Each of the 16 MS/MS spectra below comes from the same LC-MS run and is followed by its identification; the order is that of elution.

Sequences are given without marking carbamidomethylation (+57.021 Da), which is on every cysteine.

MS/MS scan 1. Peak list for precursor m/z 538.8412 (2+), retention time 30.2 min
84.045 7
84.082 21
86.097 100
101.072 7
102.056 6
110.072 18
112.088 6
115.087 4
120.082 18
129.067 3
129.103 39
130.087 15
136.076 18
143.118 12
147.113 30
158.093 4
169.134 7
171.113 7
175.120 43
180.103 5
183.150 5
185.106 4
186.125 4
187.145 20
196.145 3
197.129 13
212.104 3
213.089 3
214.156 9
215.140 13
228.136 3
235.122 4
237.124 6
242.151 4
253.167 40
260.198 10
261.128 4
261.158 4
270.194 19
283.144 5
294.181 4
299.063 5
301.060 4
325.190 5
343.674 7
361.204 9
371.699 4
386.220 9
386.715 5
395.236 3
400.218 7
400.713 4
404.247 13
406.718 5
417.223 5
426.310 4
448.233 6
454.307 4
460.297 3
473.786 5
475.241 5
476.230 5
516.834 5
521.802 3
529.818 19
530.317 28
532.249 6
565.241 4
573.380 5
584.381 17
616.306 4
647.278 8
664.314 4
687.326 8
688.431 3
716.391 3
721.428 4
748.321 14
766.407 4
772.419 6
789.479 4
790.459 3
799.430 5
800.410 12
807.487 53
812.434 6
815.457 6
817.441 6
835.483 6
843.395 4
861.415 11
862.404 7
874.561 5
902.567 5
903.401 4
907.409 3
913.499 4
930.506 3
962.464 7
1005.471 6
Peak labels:
175.120  y1
460.297  y4
573.380  y5
807.487  y7
404.247  y7^2
270.194  b2
688.431  b6
789.479  b7
395.236  b7^2
902.567  b8
158.093  y1-NH3
790.459  y7-NH3
473.786  y8-NH3^2
253.167  b2-NH3
86.097  immonium L/I
110.072  immonium H
112.088  immonium R-NH3
Peptide matches: {"IRPHIATLR": "99%"}
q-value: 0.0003

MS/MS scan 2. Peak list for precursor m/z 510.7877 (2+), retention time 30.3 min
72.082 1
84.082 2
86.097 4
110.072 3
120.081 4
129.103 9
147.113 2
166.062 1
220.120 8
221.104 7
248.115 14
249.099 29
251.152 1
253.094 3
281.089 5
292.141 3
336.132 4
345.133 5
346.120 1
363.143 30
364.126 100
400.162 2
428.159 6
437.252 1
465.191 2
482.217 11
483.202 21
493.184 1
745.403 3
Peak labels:
147.113  y1
745.403  y6
437.252  y7^2
129.103  y1-H2O
84.082  immonium K-NH3
86.097  immonium L/I
110.072  immonium H
120.081  immonium F
Peptide matches: {"FKNFLHSK": "90%"}
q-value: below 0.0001

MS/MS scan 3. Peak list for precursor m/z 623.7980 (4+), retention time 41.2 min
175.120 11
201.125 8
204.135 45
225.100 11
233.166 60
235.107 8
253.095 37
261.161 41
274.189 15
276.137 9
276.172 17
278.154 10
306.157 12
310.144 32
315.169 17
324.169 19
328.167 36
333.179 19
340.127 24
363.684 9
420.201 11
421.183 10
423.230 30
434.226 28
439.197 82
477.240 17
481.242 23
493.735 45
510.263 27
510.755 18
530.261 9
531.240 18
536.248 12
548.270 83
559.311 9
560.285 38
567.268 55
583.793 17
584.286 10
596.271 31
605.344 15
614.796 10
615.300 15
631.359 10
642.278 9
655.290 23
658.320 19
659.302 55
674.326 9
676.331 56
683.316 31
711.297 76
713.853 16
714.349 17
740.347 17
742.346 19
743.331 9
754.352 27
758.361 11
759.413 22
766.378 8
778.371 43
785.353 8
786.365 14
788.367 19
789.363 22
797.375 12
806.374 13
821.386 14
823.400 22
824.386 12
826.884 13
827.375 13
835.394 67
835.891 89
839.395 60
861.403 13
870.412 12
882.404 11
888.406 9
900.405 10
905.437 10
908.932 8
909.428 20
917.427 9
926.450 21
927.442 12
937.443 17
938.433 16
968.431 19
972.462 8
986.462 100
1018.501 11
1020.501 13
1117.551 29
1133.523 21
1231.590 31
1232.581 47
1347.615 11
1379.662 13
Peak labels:
204.135  y2
333.179  y3
434.226  y4
548.270  y5
676.331  y6
823.400  y7
937.443  y8
905.437  y15^2
324.169  b3
439.197  b4
536.248  b5
683.316  b6
754.352  b7
882.404  b8
583.793  b10^2
713.853  b12^2
778.371  b13^2
835.394  b14^2
908.932  b15^2
315.169  y3-H2O
530.261  y5-H2O
531.240  y5-NH3
658.320  y6-H2O
659.302  y6-NH3
806.374  y7-NH3
655.290  y11-NH3^2
797.375  y13-NH3^2
861.403  y14-NH3^2
1018.501  y17-H2O^2
306.157  b3-H2O
421.183  b4-H2O
826.884  b14-NH3^2
900.405  b15-NH3^2
340.127  SHD internal
714.349  b12^2 M+1
835.891  b14^2 M+1
Peptide matches: {"VSHDPFAQQRPYENFQNTEGK": "99%"}
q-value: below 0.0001

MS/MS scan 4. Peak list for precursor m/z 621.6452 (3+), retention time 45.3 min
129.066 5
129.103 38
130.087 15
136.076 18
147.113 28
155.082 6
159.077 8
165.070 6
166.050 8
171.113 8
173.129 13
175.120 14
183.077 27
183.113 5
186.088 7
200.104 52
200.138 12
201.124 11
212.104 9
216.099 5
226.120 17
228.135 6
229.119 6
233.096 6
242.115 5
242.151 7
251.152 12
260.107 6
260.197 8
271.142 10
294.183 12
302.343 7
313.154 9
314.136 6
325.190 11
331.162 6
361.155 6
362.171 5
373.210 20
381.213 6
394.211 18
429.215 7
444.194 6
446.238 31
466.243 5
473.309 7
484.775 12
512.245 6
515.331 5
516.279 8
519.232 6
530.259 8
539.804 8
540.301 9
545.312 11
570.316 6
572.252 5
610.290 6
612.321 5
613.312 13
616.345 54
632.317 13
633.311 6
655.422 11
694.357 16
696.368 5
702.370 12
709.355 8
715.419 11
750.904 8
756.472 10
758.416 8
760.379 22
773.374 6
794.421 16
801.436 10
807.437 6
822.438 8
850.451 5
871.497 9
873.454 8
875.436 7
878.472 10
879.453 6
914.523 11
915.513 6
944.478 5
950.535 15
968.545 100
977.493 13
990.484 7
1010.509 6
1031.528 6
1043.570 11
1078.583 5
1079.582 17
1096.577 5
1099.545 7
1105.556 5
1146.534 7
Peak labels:
175.120  y1
446.238  y4
545.312  y5
616.345  y6
715.419  y7
875.436  y8
990.484  y9
519.232  b4
632.317  b5
760.379  b6
873.454  b7
709.355  b12^2
429.215  y4-NH3
Peptide matches: {"RM(ox)QSLQLDCVAVPSSR": "99%"}
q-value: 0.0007

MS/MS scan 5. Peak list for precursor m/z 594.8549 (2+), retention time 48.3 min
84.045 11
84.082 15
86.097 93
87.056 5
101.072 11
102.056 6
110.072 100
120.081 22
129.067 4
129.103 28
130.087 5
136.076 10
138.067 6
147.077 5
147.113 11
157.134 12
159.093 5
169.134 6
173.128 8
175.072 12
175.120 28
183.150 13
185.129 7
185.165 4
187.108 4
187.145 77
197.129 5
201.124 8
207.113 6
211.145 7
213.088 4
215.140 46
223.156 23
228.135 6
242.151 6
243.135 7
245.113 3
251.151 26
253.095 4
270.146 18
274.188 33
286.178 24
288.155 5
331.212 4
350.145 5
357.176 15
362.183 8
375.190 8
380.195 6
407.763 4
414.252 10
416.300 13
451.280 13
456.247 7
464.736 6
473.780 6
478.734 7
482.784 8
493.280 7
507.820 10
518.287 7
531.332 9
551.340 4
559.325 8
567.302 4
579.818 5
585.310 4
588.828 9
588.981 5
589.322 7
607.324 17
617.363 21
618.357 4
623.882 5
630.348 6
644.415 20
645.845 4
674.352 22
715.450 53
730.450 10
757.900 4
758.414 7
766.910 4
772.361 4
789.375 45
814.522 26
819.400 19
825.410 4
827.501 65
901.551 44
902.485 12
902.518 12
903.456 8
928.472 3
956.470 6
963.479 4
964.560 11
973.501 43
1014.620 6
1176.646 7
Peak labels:
175.120  y1
416.300  y3
531.332  y4
644.415  y5
715.450  y6
814.522  y7
407.763  y7^2
901.551  y8
451.280  y8^2
507.820  y9^2
551.340  y10^2
175.072  b2
288.155  b3
375.190  b4
270.146  b3-H2O
357.176  b4-H2O
456.247  b5-H2O
147.077  a2
84.082  immonium K-NH3
86.097  immonium L/I
Peptide matches: {"SSLSVALDKLR": "99%"}
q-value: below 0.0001
Probable second peptide in the scan: HLEINPDHPIVETLR [z=3] - b2 251.151, b3 380.195, b4 493.280, b5 607.324, y5 617.363, y6 730.450, b7 819.400, y7 827.501, b8 956.470, y8 964.560, y10 1176.646

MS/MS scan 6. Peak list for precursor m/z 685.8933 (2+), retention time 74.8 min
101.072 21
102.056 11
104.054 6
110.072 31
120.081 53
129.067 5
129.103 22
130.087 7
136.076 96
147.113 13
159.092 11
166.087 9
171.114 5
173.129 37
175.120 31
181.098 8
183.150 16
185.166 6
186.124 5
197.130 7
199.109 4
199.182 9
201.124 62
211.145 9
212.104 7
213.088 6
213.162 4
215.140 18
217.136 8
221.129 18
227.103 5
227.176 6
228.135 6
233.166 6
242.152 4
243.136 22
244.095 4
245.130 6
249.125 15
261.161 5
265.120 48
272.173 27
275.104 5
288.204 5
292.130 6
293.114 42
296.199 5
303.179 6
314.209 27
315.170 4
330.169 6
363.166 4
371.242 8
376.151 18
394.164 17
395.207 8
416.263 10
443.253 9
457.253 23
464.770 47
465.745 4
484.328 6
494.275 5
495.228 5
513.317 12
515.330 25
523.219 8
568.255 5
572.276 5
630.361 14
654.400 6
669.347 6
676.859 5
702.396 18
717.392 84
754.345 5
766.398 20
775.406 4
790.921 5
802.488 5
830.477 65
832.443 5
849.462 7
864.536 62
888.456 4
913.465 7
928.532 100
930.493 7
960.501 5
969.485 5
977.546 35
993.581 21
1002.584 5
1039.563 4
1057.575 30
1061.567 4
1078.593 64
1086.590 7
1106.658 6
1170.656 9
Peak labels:
175.120  y1
272.173  y2
371.242  y3
484.328  y4
928.532  y8
464.770  y8^2
1057.575  y9
1170.656  y10
201.124  b2
314.209  b3
443.253  b4
654.400  y6-CH4SO
864.536  y8-CH4SO
993.581  y9-CH4SO
1039.563  y9-H2O
1106.658  y10-CH4SO
296.199  b3-H2O
173.129  a2
457.253  M(ox)IVP internal
102.056  immonium E
104.054  immonium M
Peptide matches: {"SLIEPISM(ox)IVPR": "99%"}
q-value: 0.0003

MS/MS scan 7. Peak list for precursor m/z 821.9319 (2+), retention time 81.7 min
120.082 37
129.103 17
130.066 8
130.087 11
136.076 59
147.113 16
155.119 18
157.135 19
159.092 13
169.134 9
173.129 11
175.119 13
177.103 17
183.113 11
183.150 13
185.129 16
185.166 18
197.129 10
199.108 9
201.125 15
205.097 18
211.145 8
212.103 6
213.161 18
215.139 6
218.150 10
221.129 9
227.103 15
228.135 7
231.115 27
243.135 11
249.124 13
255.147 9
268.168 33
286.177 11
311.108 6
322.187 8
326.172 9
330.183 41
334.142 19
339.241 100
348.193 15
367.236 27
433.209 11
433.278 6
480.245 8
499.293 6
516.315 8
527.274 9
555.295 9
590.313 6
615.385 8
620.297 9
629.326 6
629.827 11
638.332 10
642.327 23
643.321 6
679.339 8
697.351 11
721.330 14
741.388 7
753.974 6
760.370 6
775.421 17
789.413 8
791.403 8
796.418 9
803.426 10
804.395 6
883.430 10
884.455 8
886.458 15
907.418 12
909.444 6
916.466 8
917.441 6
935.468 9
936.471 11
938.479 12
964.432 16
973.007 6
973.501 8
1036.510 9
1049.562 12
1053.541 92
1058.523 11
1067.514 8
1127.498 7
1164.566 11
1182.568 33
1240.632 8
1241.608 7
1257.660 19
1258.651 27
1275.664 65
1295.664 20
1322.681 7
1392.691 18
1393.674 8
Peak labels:
147.113  y1
555.295  y4
642.327  y5
741.388  y6
1053.541  y9
527.274  y9^2
1295.664  y11
249.124  b2
348.193  b3
129.103  y1-H2O
130.087  y1-NH3
938.479  y8-H2O
1036.510  y9-NH3
1164.566  y10-H2O
231.115  b2-H2O
330.183  b3-H2O
884.455  b8-H2O
221.129  a2
120.082  immonium F
Peptide matches: {"FTVLEPNTVSFNFK": "99%"}
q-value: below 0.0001

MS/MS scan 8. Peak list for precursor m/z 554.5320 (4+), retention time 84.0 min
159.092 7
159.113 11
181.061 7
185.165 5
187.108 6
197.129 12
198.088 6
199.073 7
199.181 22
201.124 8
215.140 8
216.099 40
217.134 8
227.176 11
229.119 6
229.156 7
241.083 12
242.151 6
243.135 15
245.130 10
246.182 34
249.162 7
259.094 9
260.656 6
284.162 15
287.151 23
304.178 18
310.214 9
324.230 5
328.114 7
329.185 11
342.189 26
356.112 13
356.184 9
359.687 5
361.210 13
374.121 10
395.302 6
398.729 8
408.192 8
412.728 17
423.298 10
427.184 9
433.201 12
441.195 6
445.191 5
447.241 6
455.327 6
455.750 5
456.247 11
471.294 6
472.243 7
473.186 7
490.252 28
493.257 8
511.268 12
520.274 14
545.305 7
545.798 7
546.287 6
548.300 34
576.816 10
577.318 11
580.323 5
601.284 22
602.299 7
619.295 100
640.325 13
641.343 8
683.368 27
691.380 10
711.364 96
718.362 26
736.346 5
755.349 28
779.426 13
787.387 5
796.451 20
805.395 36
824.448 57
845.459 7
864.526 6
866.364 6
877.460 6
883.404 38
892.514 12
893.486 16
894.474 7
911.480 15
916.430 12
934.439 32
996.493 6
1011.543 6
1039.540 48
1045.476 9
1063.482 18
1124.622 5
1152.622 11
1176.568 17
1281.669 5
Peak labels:
246.182  y2
361.210  y3
490.252  y4
619.295  y5
718.362  y6
359.687  y6^2
805.395  y7
934.439  y8
1063.482  y9
1176.568  y10
304.178  b2
548.300  b4
711.364  b5
356.184  b5^2
824.448  b6
412.728  b6^2
911.480  b7
456.247  b7^2
1039.540  b8
520.274  b8^2
1152.622  b9
576.816  b9^2
1281.669  b10
641.343  b10^2
229.156  y2-NH3
472.243  y4-H2O
601.284  y5-H2O
787.387  y7-H2O
916.430  y8-H2O
1045.476  y9-H2O
287.151  b2-NH3
447.241  b7-H2O^2
511.268  b8-H2O^2
683.368  a5
796.451  a6
1011.543  a8
1124.622  a9
159.113  SV-CO internal
187.108  SV internal
198.088  SQ-H2O internal
201.124  LS internal
215.140  LE-CO internal
216.099  SQ internal
217.134  PF-CO internal
229.119  VE internal
241.083  EE-H2O internal
242.151  QL internal
243.135  LE internal
245.130  PF internal
259.094  EE internal
329.185  LSQ internal
356.112  EED-H2O internal
374.121  EED internal
408.192  PFY internal
445.191  EESV internal
473.186  VEED internal
577.318  b9^2 M+1
Peptide matches: {"FRPFYLSQLEESVEEDVK": "99%"}
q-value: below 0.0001
Probable second peptide in the scan: LLQDFFNGR [z=2] - b2 227.176, y4 493.257, y5 640.325, y6 755.349, y7 883.404, y8 996.493

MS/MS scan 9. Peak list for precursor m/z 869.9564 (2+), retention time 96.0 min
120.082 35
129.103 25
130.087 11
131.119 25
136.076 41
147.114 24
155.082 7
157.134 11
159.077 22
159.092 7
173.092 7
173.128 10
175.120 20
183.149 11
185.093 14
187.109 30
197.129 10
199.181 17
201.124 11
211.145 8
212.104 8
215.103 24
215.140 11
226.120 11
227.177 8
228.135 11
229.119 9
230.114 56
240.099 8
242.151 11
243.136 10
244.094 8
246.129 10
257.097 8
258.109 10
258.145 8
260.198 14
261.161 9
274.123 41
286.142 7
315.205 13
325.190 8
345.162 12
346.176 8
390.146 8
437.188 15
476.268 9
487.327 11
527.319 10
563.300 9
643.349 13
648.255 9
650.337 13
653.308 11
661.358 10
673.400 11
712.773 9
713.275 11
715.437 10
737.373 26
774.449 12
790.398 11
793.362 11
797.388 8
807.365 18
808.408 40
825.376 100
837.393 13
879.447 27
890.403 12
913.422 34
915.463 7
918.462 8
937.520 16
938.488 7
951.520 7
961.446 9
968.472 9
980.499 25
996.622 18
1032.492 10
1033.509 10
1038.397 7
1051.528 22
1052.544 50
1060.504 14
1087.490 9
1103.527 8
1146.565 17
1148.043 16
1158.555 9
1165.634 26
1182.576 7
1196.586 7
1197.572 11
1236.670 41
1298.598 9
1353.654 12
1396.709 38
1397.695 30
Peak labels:
147.114  y1
260.198  y2
487.327  y4
673.400  y5
774.449  y6
937.520  y7
1052.544  y8
1165.634  y9
1236.670  y10
1396.709  y11
159.077  b2
230.114  b3
129.103  y1-H2O
130.087  y1-NH3
212.104  b3-H2O
325.190  b4-H2O
242.151  GAI internal
345.162  AIC internal
136.076  immonium Y
159.092  immonium W
Peptide matches: {"TGAICAIDYTWNLLK": "99%"}
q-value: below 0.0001

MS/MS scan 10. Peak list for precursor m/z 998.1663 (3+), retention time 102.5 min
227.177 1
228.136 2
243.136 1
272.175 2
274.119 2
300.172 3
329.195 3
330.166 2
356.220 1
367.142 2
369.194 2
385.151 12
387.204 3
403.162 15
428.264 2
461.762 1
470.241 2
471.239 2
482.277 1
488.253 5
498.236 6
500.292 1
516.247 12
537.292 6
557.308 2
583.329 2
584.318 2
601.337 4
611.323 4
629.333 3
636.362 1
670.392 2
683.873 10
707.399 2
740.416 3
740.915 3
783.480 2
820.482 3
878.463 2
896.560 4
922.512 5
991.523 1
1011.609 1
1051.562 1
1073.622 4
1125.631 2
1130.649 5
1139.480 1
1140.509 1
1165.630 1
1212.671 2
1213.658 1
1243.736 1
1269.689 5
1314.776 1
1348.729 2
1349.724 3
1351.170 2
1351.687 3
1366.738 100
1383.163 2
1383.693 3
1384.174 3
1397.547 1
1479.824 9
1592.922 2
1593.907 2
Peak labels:
537.292  y4
636.362  y5
707.399  y6
820.482  y7
1073.622  y10
1130.649  y11
1243.736  y12
1314.776  y13
1397.547  b11
Peptide matches: {"EEPFSAFCWDQPLAALGPGVLAVPQHR": "90%"}
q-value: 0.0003

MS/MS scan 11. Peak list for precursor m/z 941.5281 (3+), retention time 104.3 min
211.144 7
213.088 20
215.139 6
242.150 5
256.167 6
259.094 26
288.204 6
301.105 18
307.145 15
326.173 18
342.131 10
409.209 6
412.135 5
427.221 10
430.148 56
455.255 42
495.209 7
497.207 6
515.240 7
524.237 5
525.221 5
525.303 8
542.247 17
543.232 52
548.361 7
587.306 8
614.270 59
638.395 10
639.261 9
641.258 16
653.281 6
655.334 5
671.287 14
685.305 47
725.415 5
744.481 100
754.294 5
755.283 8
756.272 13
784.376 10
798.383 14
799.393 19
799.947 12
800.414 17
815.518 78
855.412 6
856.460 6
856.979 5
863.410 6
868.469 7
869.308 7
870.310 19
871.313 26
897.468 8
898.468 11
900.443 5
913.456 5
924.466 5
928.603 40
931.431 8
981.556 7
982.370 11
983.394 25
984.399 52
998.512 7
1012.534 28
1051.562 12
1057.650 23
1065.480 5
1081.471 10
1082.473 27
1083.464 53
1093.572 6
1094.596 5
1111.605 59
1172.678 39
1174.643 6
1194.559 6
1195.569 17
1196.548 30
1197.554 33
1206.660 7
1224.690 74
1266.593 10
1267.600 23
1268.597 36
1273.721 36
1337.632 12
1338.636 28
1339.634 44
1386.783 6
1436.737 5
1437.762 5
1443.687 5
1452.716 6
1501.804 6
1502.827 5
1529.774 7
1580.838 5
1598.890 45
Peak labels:
288.204  y2
548.361  y4
744.481  y6
815.518  y7
928.603  y8
1057.650  y9
1172.678  y10
1273.721  y11
1598.890  y14
799.947  y14^2
525.303  b5
638.395  b6
725.415  b7
1012.534  b10
1111.605  b11
1224.690  b12
924.466  b9-NH3
326.173  LPD internal
427.221  PDLT internal
542.247  PDLTD internal
671.287  PDLTDE internal
Peptide matches: {"KDPALLSSEAVLPDLTDELAPVFLLR": "99%"}
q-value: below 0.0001

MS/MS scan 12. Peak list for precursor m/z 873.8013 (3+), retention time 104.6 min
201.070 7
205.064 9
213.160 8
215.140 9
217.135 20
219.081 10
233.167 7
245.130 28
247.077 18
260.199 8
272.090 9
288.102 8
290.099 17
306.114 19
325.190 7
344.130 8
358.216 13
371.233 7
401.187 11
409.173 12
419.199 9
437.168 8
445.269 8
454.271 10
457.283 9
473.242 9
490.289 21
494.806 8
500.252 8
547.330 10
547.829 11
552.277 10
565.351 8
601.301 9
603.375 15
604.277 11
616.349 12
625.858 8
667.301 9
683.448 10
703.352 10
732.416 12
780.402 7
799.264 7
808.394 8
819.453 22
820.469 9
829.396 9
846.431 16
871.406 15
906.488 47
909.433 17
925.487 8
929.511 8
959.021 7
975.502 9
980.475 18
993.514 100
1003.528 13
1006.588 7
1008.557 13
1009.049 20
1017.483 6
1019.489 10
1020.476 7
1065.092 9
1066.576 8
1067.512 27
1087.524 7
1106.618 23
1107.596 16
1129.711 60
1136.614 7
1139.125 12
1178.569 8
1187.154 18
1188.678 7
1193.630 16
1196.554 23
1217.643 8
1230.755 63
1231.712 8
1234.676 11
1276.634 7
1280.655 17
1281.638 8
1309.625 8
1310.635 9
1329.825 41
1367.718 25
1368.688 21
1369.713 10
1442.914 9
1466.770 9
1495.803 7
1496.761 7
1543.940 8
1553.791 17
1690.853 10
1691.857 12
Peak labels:
260.199  y2
490.289  y4
603.375  y5
732.416  y6
819.453  y7
906.488  y8
993.514  y9
1193.630  y11
1280.655  y12
1466.770  y14
1553.791  y15
1690.853  y16
959.021  y18^2
1008.557  y19^2
1065.092  y20^2
1187.154  y22^2
247.077  b2
344.130  b3
604.277  b5
703.352  b6
929.511  b8
1066.576  b9
371.233  y3-H2O
975.502  y9-H2O
1234.676  b11-H2O
219.081  a2
358.216  PFL internal
457.283  PFLV internal
473.242  DPFL internal
683.448  PFLVLL internal
1691.857  y16 M+1
Peptide matches: {"MDPFLVLLHSVSSSLSSSELTELK": "99%"}
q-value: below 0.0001

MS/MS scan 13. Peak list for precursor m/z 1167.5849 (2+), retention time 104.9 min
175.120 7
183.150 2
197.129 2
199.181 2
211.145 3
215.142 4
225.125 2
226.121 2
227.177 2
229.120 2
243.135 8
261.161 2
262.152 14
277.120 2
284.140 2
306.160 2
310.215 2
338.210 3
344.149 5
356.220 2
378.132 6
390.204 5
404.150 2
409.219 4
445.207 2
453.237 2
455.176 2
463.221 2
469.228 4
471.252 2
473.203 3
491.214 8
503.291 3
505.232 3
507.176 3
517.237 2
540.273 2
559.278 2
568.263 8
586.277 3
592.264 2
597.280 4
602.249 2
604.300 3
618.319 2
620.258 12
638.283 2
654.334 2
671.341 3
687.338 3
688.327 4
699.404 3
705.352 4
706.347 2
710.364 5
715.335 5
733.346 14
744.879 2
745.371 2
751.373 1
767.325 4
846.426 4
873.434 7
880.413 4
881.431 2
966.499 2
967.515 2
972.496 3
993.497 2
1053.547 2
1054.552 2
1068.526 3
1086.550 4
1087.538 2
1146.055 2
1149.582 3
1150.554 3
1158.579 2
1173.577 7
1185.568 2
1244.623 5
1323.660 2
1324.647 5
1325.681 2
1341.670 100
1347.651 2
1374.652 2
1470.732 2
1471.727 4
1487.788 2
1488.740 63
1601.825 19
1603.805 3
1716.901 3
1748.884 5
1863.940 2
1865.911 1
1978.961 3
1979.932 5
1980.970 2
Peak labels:
175.120  y1
306.160  y2
469.228  y3
597.280  y4
710.364  y5
873.434  y6
972.496  y7
1086.550  y8
1173.577  y9
1244.623  y10
1341.670  y11
671.341  y11^2
1488.740  y12
744.879  y12^2
1601.825  y13
1748.884  y14
1863.940  y15
1978.961  y16
243.135  b2
356.220  b3
471.252  b4
586.277  b5
733.346  b6
846.426  b7
993.497  b8
1865.911  b16
1323.660  y11-H2O
1324.647  y11-NH3
1470.732  y12-H2O
1471.727  y12-NH3
225.125  b2-H2O
338.210  b3-H2O
453.237  b4-H2O
568.263  b5-H2O
715.335  b6-H2O
215.142  a2
705.352  a6
1158.579  precursor-H2O^2
199.181  LI-CO internal
227.177  LI internal
229.120  ID internal
261.161  FI internal
344.149  IDD internal
378.132  DDF internal
491.214  IDDF internal
Peptide matches: {"ELIDDFIFPASNVYLQYMR": "99%"}
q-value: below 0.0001

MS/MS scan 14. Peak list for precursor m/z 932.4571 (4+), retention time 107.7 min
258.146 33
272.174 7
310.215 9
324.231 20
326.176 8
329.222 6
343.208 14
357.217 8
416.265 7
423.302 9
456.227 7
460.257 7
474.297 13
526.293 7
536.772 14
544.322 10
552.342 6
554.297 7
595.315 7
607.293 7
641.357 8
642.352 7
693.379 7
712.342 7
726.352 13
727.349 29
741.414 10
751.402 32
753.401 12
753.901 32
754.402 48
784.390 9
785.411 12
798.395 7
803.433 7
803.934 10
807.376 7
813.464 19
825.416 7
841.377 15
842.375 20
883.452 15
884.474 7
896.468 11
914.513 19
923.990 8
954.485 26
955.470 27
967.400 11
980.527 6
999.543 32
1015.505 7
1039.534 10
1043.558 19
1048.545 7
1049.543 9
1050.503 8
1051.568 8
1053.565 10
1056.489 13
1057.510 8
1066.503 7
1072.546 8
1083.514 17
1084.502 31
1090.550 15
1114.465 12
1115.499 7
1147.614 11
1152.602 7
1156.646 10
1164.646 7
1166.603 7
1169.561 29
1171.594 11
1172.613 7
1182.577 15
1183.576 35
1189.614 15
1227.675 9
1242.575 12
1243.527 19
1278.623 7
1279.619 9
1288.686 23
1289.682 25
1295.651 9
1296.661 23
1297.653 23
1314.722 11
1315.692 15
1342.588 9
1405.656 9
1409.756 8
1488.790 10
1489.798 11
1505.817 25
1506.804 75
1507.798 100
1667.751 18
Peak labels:
460.257  y5
607.293  y6
807.376  y8
967.400  y9
1114.465  y10
1243.527  y11
1342.588  y12
1667.751  y15
727.349  b7
784.390  b8
883.452  b9
954.485  b10
1053.565  b11
258.146  a3
Peptide matches: {"DVAQEALGVAVIGIDEGQFFPDIVEFCEAM(ox)ANAGK": "90%"}
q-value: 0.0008

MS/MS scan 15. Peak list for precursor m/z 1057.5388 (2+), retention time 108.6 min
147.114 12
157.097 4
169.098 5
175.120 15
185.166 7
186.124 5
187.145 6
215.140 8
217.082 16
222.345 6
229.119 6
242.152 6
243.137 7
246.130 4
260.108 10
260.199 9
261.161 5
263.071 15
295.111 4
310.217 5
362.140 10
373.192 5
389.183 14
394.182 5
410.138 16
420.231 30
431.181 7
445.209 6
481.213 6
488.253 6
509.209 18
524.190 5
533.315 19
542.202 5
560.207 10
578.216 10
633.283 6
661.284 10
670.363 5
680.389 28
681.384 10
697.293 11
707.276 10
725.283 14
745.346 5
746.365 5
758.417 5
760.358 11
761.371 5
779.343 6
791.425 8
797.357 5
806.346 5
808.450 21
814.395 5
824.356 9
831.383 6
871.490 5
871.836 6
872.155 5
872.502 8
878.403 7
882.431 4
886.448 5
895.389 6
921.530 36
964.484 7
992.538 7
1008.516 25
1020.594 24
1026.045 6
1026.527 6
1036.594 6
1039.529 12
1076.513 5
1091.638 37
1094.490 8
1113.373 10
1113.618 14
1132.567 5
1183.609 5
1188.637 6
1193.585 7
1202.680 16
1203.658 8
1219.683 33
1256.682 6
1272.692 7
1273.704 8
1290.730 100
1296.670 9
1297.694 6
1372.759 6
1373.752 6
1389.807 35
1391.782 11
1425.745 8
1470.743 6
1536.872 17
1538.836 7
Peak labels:
147.114  y1
260.199  y2
420.231  y3
533.315  y4
680.389  y5
808.450  y6
921.530  y7
1020.594  y8
1091.638  y9
1290.730  y11
1389.807  y12
1536.872  y13
217.082  b2
431.181  b4
578.216  b5
725.283  b6
824.356  b7
895.389  b8
1094.490  b10
791.425  y6-NH3
1202.680  y10-NH3
1273.704  y11-NH3
560.207  b5-H2O
661.284  b6-CH4SO
707.276  b6-H2O
760.358  b7-CH4SO
806.346  b7-H2O
697.293  a6
229.119  EV internal
242.152  LQ internal
261.161  FL internal
263.071  DM(ox) internal
295.111  M(ox)F internal
362.140  VDM(ox) internal
394.182  M(ox)FV internal
410.138  DM(ox)F internal
509.209  VDM(ox)F internal
Peptide matches: {"SEVDM(ox)FVAQAVLQFLCLK": "99%"}
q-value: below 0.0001

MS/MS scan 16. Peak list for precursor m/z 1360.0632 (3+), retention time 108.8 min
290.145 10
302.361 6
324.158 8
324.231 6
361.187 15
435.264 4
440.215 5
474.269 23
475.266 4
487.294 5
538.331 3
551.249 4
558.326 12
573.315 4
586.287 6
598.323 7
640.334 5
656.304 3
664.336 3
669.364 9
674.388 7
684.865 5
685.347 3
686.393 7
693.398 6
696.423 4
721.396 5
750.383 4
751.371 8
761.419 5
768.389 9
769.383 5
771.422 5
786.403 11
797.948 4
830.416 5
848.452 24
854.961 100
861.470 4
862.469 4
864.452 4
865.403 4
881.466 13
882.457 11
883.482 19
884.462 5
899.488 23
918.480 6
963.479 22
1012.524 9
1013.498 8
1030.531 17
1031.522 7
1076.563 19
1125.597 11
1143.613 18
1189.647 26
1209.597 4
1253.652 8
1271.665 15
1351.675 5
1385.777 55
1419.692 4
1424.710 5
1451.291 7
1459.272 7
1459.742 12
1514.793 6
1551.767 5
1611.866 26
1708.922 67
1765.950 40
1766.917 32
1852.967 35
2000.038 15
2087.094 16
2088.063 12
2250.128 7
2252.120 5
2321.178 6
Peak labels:
290.145  y2
361.187  y3
474.269  y4
674.388  y6
761.419  y7
848.452  y8
963.479  y9
1076.563  y10
1189.647  y11
1385.777  y13
693.398  y13^2
1514.793  y14
1611.866  y15
1708.922  y16
854.961  y16^2
1765.950  y17
883.482  y17^2
1852.967  y18
2000.038  y19
2087.094  y20
2250.128  y21
2321.178  y22
586.287  b5
786.403  b7
899.488  b8
1030.531  b9
1143.613  b10
1271.665  b11
684.865  y13-NH3^2
918.480  y18-NH3^2
1459.272  y27-H2O^2
1459.742  y27-NH3^2
440.215  b4-H2O
768.389  b7-H2O
769.383  b7-NH3
881.466  b8-H2O
882.457  b8-NH3
1012.524  b9-H2O
1013.498  b9-NH3
1125.597  b10-H2O
1253.652  b11-H2O
324.158  PPE internal
324.231  PIL internal
487.294  PILY internal
721.396  PILYAY internal
Peptide matches: {"QDLTQSLIMIQPILYAYSFSGPPEPVLLDSSSILADR": "90%"}
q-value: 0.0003

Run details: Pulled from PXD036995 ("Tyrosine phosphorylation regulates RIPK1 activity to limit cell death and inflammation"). The sample originates from Homo sapiens. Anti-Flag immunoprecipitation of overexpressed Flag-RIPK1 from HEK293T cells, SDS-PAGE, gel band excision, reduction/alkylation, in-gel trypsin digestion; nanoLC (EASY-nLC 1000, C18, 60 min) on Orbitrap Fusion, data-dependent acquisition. Conditions of this sample: strain: HEK293T; material: cells; genotype: overexpression of Flag-tagged human RIPK1; treatment: anti-Flag pull-down of Flag-RIPK1; extract: anti-Flag immunoprecipitate, in-gel tryptic digest. Digestion was done with trypsin. How were the spectra acquired? On Orbitrap Fusion, using HCD.